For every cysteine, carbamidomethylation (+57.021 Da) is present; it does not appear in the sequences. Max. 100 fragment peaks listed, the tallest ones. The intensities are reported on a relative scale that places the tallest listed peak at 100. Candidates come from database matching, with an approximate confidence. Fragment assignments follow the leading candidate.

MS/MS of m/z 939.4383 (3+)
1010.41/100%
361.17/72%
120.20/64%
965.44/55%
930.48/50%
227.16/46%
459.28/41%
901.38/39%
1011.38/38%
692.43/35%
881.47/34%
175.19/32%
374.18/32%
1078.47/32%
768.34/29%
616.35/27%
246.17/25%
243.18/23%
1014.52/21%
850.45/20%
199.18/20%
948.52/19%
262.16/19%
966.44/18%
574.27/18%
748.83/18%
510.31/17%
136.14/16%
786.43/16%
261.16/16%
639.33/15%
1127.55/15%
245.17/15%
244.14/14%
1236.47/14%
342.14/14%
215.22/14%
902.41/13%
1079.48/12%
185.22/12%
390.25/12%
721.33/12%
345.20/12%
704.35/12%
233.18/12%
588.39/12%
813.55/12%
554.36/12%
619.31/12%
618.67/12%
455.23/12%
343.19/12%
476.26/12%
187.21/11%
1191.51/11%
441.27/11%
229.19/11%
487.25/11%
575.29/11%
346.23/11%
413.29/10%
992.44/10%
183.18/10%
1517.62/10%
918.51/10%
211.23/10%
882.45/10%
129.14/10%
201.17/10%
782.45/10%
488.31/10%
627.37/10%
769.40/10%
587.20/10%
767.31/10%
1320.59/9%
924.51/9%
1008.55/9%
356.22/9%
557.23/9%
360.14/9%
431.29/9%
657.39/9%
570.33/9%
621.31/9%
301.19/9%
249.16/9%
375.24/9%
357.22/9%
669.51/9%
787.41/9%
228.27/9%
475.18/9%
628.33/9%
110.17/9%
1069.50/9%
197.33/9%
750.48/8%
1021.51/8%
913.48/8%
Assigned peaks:
y(1)	175.19
y(2)	246.17
y(3)	345.20
y(4)	459.28
y(5)	574.27
y(6)	721.33
y(6)^2	361.17
y(7)	850.45
y(8)	965.44
y(9)	1078.47
y(10)	1191.51
y(11)	1320.59
b(5)	510.31
b(6)	639.33
b(7)	768.34
b(8)	881.47
b(9)	1010.41
b(10)^2	554.36
b(12)^2	692.43
b(13)^2	748.83
b(14)^2	813.55
y(2)-NH3	229.19
y(6)-NH3	704.35
b(6)-H2O	621.31
b(9)-H2O	992.44
y(4)-H2O or b(8)^2	441.27
b(11) or b(21)^2	1236.47
immonium H	110.17
immonium F	120.20
b(7) isotope	769.40
b(8) isotope	882.45
y(8) isotope	966.44
b(9) isotope	1011.38
y(9) isotope	1079.48
Best candidate: SGVHEEELEPEFLELLDEM(ox)DNVAR
ID confidence: confident, 99%
Theoretical neutral mass: 2815.2858 Da | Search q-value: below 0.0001 | Residues the ladder does not order: S1-E5, E11-F12

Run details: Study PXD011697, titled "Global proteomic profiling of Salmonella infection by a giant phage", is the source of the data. The sample under study is from Salmonella phage SPN3US. Recorded for this sample: material: cells; medium: M9CA medium with glucose. For digestion, trypsin was used. Instrument = Orbitrap Fusion Lumos. MS2 resolution: low (0.5 m/z tolerance).